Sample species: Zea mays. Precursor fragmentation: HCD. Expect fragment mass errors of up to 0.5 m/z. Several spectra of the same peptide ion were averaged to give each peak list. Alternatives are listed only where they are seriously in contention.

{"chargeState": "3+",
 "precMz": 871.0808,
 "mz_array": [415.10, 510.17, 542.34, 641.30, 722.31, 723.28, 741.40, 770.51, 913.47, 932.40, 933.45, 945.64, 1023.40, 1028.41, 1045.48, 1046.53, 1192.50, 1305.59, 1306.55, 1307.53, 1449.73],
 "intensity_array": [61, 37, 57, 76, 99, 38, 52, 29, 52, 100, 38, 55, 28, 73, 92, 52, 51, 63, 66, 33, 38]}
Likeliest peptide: KYGC[+57.0215]NVPLLLM[+15.9949]NSFNTHDDTQK
How sure: weak, 60%
Peak annotations: b6 (722.31), b6 13C (723.28), b8 (932.40), b8 13C (933.45), y16^2+ (945.64), b9 (1045.48), b9 13C (1046.53), y10 (1192.50), b11 (1305.59), y11 (1306.55), y11 13C (1307.53)